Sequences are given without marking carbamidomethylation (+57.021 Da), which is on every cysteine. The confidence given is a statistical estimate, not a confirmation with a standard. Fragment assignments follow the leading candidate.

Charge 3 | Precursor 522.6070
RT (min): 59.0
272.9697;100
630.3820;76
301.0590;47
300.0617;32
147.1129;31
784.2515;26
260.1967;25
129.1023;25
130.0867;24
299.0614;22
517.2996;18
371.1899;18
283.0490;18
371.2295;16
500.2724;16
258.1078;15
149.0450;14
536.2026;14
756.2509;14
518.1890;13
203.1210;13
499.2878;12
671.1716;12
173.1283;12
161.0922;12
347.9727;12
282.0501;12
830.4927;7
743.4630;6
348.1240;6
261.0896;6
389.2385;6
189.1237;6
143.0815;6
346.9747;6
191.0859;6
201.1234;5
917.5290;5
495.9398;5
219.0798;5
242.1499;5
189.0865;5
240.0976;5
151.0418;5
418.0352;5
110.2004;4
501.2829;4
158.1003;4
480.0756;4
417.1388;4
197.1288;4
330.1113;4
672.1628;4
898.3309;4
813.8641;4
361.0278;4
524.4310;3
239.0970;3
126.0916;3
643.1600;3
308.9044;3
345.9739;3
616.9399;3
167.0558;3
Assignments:
y1 +K	147.1129
y2 +L	260.1967
y3 +E	389.2385
y4 +Q	517.2996
y5 +L	630.3820
y6 +I	743.4630
y7 +S	830.4927
y8 +S	917.5290
b2 +TS	189.0865
b5 +SME	536.2026
y1-H2O	129.1023
y1-NH3	130.0867
y3-H2O	371.2295
y4-H2O	499.2878
y4-NH3	500.2724
b3-H2O	258.1078
b5-H2O	518.1890
a2	161.0922
internal SME-H2O	330.1113
internal SME	348.1240
internal LQE	371.1899
Proposed peptides:
1) TSSMEISSILQELK | 0.99
Chemical formula: C66H116N16O25S | Calculated mass: 1564.8018 Da | Precursor error: -1.7 ppm | Share of listed intensity explained: 43% | Cleavages seen: 10 of 13 | Residues whose order the peaks leave open: T1-S2, S3-E5

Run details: Sample from Homo sapiens. Proteins were proteolysed with trypsin. The technique used to fragment the peptides was HCD.